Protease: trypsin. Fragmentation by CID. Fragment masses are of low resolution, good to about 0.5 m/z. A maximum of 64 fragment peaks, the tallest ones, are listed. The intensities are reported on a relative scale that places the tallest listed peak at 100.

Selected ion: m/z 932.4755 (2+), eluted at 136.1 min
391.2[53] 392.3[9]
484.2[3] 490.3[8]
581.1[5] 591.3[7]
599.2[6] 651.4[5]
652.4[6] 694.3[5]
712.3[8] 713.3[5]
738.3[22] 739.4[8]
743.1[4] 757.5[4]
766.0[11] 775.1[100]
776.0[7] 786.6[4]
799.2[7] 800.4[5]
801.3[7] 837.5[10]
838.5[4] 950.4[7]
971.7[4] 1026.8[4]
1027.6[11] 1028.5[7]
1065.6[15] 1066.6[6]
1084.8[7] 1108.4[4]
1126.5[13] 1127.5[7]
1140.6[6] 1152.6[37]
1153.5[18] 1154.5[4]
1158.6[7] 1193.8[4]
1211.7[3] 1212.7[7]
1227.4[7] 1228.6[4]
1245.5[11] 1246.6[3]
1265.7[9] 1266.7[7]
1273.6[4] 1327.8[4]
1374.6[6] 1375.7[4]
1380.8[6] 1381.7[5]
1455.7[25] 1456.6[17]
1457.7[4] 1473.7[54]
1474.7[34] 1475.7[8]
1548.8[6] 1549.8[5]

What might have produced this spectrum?
DISPADLSDLVM[Oxidation]TVPFK
Assignment confidence: 99%

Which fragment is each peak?
y14^2 at 775.1, b14 at 1473.7, y3 at 391.2, y10 at 1152.6, b14 isotope at 1474.7, b14-18 at 1455.7, y6 at 738.3, y10 isotope at 1153.5, b14-18 isotope at 1456.6, y9 at 1065.6, b11 at 1126.5, a12 at 1245.5, y14-18^2 at 766.0, b10 at 1027.6, y7 at 837.5, y3 isotope at 392.3, y11 at 1265.7, y4 at 490.3, y6 isotope at 739.4, b7 at 712.3, y11 isotope at 1266.7, y5 at 591.3, y8 at 950.4, b10 isotope at 1028.5, b8 at 799.2, b11 isotope at 1127.5, y12 at 1380.8, b13 at 1374.6, y14 at 1548.8, b6 at 599.2, y9 isotope at 1066.6, y12 isotope at 1381.7, b7-18 at 694.3, y14 isotope at 1549.8, b7 isotope at 713.3, y7 isotope at 838.5, b12 at 1273.6, b13 isotope at 1375.7, b5 at 484.2

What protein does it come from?
N-succinylglutamate 5-semialdehyde dehydrogenase (B9G79_17635, A0A1Z3NCT5, Bdellovibrio bacteriovorus), residues 31 to 47.

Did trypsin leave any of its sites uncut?
There are none.